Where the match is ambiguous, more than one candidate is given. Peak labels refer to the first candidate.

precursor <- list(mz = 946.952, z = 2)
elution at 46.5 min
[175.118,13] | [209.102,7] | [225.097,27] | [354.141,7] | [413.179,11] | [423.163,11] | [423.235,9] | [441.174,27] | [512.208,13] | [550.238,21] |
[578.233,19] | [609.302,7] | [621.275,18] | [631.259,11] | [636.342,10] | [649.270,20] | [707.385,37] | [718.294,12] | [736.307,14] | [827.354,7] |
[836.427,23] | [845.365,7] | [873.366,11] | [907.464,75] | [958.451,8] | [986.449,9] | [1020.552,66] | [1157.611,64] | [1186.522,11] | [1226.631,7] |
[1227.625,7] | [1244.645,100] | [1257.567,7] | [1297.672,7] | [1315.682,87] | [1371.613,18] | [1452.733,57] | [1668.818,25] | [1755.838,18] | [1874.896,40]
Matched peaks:
* 175.118 = y1 +R
* 423.235 = y3 +FT
* 636.342 = y5 +NV
* 707.385 = y6 +A
* 836.427 = y7 +E
* 907.464 = y8 +A
* 1020.552 = y9 +L
* 1157.611 = y10 +H
* 1244.645 = y11 +S
* 1315.682 = y12 +A
* 1452.733 = y13 +H
* 1668.818 = y15 +SE
* 1755.838 = y16 +S
* 225.097 = b2 +HS
* 441.174 = b4 +SE
* 578.233 = b5 +H
* 649.270 = b6 +A
* 736.307 = b7 +S
* 873.366 = b8 +H
* 986.449 = b9 +L
* 1186.522 = b11 +AE
* 1257.567 = b12 +A
* 1371.613 = b13 +N
* 1226.631 = y11-H2O
* 1227.625 = y11-NH3
* 1297.672 = y12-H2O
* 423.163 = b4-H2O
* 631.259 = b6-H2O
* 718.294 = b7-H2O
* 413.179 = a4
* 550.238 = a5
* 621.275 = a6
* 845.365 = a8
* 958.451 = a9
* 209.102 = internal-HA
* 354.141 = internal-SEH
Assignment: HSSEHASHLAEANVFTR (firm)
Elemental formula: C80H121N27O27 | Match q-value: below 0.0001 | Protein match: Sperm-associated antigen 6 (g.19714, A0A1B6F7E2) | Measured neutral mass: 1891.889 Da | Residues the ladder does not order: S3-E4, F15-T16

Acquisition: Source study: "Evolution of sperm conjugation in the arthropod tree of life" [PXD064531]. Recorded for this sample: organism: Cuerna striata; material: spermatostyles (pooled from several males); extract: SDS-PAGE gel slice, in-gel tryptic digest; fraction: gel slice 3. Proteolysis was carried out with trypsin. The peptides were measured on Orbitrap Fusion Lumos.